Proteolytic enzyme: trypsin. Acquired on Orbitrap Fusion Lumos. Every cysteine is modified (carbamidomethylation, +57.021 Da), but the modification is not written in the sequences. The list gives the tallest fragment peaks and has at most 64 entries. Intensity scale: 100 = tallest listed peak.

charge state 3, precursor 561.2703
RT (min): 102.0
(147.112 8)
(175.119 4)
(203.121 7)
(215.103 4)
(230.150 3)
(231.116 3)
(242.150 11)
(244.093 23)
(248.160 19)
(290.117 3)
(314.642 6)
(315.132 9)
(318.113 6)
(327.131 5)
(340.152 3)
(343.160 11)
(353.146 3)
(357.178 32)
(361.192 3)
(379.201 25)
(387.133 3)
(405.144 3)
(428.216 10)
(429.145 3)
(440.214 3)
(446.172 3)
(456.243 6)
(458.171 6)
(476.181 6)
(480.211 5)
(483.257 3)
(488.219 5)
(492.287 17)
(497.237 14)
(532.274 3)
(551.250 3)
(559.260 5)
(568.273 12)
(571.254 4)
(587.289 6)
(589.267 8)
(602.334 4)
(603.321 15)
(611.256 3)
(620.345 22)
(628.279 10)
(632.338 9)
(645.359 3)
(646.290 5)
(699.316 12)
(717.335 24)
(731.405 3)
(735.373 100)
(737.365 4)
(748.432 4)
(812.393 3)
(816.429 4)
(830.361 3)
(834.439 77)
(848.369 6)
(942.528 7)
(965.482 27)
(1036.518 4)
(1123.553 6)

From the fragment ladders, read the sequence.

The precursor's neutral mass is 1680.789 Da, given m/z 561.2703 and charge 3+.

y series, read from the C-terminus, starting from water plus a proton (19.018):
y1 147.112: +128.094 = K
y2 248.160: +101.048 = T
y3 379.201: +131.041 = M
y4 492.287: +113.086 = L/I
y5 620.345: +128.058 = Q
y6 735.373: +115.028 = D
y7 834.439: +99.066 = V
y8 965.482: +131.043 = M
y9 1036.518: +71.036 = A
y10 1123.553: +87.035 = S
Subtracting the last y ion from MH+: 558.24 = an unassigned stretch

Here is the b series, read from the N-terminus and starting from a proton (1.007):
b2 242.150: +241.143 = a gap that fits L/I + Q (order open)
b3 357.178: +115.028 = D
b4 428.216: +71.038 = A
b5 559.260: +131.044 = M
b6 646.290: +87.030 = S
b7 717.335: +71.045 = A
b8 848.369: +131.034 = M

Putting the steps together: [241.143]DAMSAMVDQLMTK. This is not a full sequence. Any L could be I.

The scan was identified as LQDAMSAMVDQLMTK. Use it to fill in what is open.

Gap 241.143 -> LQ (241.143)
Calculated mass 1680.788 Da; observed 1680.789 Da.

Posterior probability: 0.99
Marked peaks:
- 147.112: y1+
- 203.121: internal-MV-CO
- 215.103: internal-VD
- 230.150: y2-H2O+
- 231.116: internal-MV
- 242.150: b2+
- 244.093: internal-QD
- 248.160: y2+
- 290.117: internal-AMS
- 315.132: internal-QDA
- 318.113: internal-DAM
- 340.152: b3-NH3+
- 343.160: internal-VDQ
- 357.178: b3+
- 361.192: y3-H2O+
- 379.201: y3+
- 405.144: internal-DAMS
- 428.216: b4+
- 446.172: internal-QDAM
- 456.243: internal-VDQL
- 488.219: internal-DQLM
- 492.287: y4+
- 559.260: b5+
- 602.334: y5-H2O+
- 603.321: y5-NH3+
- 620.345: y5+
- 628.279: b6-H2O+
- 646.290: b6+
- 699.316: b7-H2O+
- 717.335: b7+
- 735.373: y6+
- 816.429: y7-H2O+
- 830.361: b8-H2O+
- 834.439: y7+
- 848.369: b8+
- 965.482: y8+
- 1036.518: y9+
- 1123.553: y10+